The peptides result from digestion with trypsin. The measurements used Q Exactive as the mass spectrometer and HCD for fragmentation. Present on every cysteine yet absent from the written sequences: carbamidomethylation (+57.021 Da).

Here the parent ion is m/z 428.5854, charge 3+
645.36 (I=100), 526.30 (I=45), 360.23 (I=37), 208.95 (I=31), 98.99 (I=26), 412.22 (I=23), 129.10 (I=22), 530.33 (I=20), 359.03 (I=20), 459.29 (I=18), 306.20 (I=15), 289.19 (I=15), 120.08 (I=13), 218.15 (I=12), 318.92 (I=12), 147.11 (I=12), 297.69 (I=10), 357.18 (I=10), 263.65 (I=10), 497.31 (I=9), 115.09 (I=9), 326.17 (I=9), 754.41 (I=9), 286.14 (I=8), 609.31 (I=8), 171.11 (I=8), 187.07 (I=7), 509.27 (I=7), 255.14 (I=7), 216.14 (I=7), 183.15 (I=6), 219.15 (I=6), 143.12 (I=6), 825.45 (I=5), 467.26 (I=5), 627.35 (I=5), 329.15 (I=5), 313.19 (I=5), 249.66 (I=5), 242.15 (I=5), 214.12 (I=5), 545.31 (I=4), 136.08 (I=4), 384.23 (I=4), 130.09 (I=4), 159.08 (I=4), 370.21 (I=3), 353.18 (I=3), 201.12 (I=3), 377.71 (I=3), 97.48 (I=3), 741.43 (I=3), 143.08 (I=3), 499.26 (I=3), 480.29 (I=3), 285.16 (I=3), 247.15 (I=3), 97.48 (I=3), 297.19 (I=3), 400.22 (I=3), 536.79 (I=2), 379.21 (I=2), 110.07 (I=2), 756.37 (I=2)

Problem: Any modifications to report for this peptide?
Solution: None.

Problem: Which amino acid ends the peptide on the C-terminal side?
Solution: Lysine [K].

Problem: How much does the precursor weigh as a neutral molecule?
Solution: (m/z − 1.00728) × 3 = 1282.734 Da.

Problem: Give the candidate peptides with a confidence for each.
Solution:
* SKVNPLDAVAAAK (99%)

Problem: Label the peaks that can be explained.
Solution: 115.09: internal AA-CO; 129.10: y1-H2O; 130.09: y1-NH3; 143.08: internal AA; 143.12: internal AV-CO; 147.11: y1; 159.08: internal DA-CO; 171.11: internal AV; 187.07: internal DA; 201.12: y2-NH3; 214.12: internal VN; 216.14: b2; 218.15: y2; 242.15: internal AVA; 255.14: b5-NH3^2+; 263.65: b5^2+; 286.14: internal DAV; 289.19: y3; 297.19: b3-H2O; 313.19: internal AVAA; 326.17: internal PLD; 357.18: internal DAVA; 360.23: y4; 377.71: b7^2+; 412.22: b4-NH3; 459.29: y5; 509.27: b5-NH3; 526.30: b5; 530.33: y6; 627.35: y7-H2O; 645.36: y7; 754.41: b7; 825.45: b8

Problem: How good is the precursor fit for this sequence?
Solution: Compared with the calculated m/z (428.5821), the error amounts to +7.7 ppm.

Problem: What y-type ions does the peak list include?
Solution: y1, y2, y3, y4, y5, y6 and y7.